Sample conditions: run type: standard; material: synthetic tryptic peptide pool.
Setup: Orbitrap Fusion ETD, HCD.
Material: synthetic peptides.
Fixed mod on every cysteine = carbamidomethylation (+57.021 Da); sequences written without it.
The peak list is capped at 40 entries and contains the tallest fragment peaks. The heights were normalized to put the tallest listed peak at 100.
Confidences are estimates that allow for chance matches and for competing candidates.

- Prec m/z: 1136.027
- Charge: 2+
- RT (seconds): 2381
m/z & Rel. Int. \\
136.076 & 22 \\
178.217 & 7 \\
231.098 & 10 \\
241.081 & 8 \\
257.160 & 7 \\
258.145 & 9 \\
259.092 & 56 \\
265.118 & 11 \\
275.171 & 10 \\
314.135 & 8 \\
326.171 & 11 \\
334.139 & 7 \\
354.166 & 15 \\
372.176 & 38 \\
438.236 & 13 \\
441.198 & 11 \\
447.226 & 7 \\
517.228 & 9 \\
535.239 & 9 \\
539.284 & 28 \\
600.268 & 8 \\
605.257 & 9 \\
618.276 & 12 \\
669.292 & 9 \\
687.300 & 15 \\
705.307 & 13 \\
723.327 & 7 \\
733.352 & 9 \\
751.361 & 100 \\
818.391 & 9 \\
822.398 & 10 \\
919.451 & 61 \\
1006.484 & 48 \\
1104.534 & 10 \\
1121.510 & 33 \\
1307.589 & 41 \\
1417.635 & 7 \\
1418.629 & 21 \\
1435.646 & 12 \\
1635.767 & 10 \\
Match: EEIYTSLQWDSPAPDTYQK (99%)
Elemental formula: C102H147N23O36
Monoisotopic mass: 2270.0379 Da
Bonds covered: 14 of 18
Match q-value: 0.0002
Measured neutral mass: 2270.039 Da
Order not fixed by the main ion series: S6-L7, P14-D15, Q18-K19
Annotated peaks:
y6	751.361
y8	919.451
b2	259.092
y9	1006.484
y11	1307.589
b3	372.176
y10	1121.510
y4	539.284
imm(Y)	136.076
y12-NH3	1418.629
b3-H2O	354.166
y3	438.236
b6-H2O	705.307
b5-H2O	618.276
y12	1435.646
YT internal	265.118
a2	231.098
y7	822.398
y2	275.171
y14	1635.767
PDTYQ internal	605.257
y2-NH3	258.145
y6-H2O	733.352
y14++	818.391
b4-H2O	517.228
b4	535.239
PDT internal	314.135
b2-H2O	241.081
y2-H2O	257.160
y12-H2O	1417.635